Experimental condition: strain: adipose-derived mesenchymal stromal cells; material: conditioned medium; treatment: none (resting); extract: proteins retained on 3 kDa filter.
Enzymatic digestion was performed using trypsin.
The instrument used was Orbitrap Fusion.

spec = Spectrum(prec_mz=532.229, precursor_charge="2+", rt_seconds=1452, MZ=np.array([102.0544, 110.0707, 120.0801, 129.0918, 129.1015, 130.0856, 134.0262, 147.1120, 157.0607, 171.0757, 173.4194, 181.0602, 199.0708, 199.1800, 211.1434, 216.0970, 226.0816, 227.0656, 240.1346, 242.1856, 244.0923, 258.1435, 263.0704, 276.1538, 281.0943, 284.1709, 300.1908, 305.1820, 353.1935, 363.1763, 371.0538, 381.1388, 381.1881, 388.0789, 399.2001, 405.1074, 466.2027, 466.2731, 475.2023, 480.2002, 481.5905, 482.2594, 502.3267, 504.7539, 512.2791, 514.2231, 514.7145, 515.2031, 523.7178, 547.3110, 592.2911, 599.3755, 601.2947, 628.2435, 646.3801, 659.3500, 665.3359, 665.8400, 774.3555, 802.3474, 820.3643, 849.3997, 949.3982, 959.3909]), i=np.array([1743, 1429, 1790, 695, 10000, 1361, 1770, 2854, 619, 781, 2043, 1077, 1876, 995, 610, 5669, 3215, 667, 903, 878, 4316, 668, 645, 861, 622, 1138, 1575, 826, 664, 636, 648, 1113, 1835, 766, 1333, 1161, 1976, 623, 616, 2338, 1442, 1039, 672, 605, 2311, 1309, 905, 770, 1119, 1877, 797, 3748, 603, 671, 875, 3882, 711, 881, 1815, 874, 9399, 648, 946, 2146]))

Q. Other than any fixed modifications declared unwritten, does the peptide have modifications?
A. Yes, the peptide is modified: carboxymethylation on C3 and formylation on S6.

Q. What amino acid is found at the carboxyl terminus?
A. K, that is, lysine.

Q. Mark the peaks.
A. 129.1015 = y1-H2O, 820.3643 = y6, 216.0970 = a2, 244.0923 = b2, 659.3500 = y5, 226.0816 = b2-H2O, 147.1120 = y1, 512.2791 = y4, 466.2027 = y7-H2O²⁺, 381.1881 = y3-H2O, 120.0801 = imm(F), 102.0544 = imm(E), 110.0707 = imm(H), 130.0856 = y1-NH3, 399.2001 = y3, 405.1074 = b3, 284.1709 = y2, 523.7178 = p-NH3²⁺, 949.3982 = y7, 802.3474 = y6-H2O, 388.0789 = b3-NH3, 227.0656 = b2-NH3, 475.2023 = y7²⁺

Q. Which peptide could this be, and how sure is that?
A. NEC[Carboxymethyl]FLS[Formyl]HK 90%